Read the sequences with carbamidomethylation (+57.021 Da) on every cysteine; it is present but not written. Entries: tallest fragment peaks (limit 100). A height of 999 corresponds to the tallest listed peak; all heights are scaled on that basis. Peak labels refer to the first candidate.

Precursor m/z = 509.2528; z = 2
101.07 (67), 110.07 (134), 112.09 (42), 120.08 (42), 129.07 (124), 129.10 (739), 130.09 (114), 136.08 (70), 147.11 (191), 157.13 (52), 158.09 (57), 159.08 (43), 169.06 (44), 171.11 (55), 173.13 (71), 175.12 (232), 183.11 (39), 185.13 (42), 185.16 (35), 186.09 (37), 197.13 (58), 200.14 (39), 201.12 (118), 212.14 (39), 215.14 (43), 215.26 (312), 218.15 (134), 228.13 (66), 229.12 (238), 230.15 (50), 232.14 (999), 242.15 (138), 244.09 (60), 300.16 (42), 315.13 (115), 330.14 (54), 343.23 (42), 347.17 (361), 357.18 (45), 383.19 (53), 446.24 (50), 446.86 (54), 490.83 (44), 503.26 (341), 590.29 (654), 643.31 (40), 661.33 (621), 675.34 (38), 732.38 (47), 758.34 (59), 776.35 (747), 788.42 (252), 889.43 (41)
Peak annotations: 232.14 [y2] | 776.35 [y8] | 590.29 [y6] | 661.33 [y7] | 347.17 [y3] | 503.26 [y5] | 229.12 [int. LD] | 175.12 [y1] | 242.15 [b3] | 129.07 [b2] | 201.12 [int. LD-CO] | 101.07 [a2] | 758.34 [y8-H2O] | 158.09 [y1-NH3] | 330.14 [y3-NH3] | 157.13 [int. AL-CO] | 446.24 [y4] | 357.18 [b4] | 159.08 [int. AS] | 112.09 [R-NH3 immonium] | 185.13 [int. AL] | 300.16 [int. ALD] | 889.43 [y9] | 643.31 [y7-H2O]
Candidate sequences:
1. GALDASGVN[Deamidated]GR, probability 99%
PTMs: deamidation on N9
Elemental formula: C40H68N14O17
Calculated mass: 1016.4887 Da
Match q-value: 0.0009

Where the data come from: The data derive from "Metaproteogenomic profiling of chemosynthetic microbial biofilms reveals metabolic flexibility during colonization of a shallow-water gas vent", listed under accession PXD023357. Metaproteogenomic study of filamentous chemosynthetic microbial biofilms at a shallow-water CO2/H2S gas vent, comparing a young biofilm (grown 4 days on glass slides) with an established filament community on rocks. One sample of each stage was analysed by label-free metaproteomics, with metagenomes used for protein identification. The sample: organism: microbial mat metagenome (Epsilon- and Gammaproteobacteria); material: filamentous microbial biofilm; setting: shallow-water marine gas vent, about 3 m depth; extract: total protein, Laemmli buffer and urea, in-gel trypsin digest; method: label-free nanoLC-MS/MS, C18, Q Exactive HF, data-dependent acquisition. enzyme=trypsin.